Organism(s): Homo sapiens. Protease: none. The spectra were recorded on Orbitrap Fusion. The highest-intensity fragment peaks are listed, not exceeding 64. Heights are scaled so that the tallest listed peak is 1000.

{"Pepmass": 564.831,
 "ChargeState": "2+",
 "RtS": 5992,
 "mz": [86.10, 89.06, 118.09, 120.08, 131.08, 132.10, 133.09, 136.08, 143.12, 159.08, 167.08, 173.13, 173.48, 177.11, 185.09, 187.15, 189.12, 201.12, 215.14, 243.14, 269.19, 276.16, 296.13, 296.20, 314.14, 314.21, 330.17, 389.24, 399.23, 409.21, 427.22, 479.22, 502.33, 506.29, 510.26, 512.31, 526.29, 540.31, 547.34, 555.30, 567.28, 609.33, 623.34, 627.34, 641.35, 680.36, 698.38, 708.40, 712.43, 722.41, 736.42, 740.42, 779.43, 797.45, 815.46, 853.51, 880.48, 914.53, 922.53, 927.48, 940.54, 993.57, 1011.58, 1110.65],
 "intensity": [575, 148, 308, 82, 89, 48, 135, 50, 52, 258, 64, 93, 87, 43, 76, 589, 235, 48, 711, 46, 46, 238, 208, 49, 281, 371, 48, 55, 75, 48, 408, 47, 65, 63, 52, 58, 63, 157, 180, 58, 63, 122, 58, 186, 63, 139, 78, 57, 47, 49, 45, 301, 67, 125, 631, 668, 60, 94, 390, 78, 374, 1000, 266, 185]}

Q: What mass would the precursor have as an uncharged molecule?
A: The neutral mass is 1127.647 Da, from (m/z − 1.00728) × 2.

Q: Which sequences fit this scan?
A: TLVPSELISAV [high, 99%]

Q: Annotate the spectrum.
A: 118.09 = y1 | 189.12 = y2 | 276.16 = y3 | 389.24 = y4 | 502.33 = y5 | 815.46 = y8 | 914.53 = y9 | 215.14 = b2 | 314.21 = b3 | 627.34 = b6 | 740.42 = b7 | 853.51 = b8 | 940.54 = b9 | 1011.58 = b10 | 797.45 = y8-H2O | 296.20 = b3-H2O | 609.33 = b6-H2O | 722.41 = b7-H2O | 922.53 = b9-H2O | 993.57 = b10-H2O | 187.15 = a2 | 712.43 = a7 | 131.08 = internal SA-CO | 159.08 = internal SA | 167.08 = internal PS-H2O | 173.13 = internal IS-CO | 185.09 = internal PS | 201.12 = internal IS | 243.14 = internal EL | 296.13 = internal PSE-H2O | 314.14 = internal PSE | 330.17 = internal SEL | 427.22 = internal PSEL | 540.31 = internal PSELI | 86.10 = immonium L/I

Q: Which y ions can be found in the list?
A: y1, y2, y3, y4, y5, y8 and y9.

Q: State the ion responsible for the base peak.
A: The m/z 993.57 peak is b10-H2O, meaning the first 10 residues (TLVPSELISA), charge 1+ after loss of water.

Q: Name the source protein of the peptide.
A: Nuclear receptor coactivator 6 (NCOA6, Q14686), residues 1920 to 1930.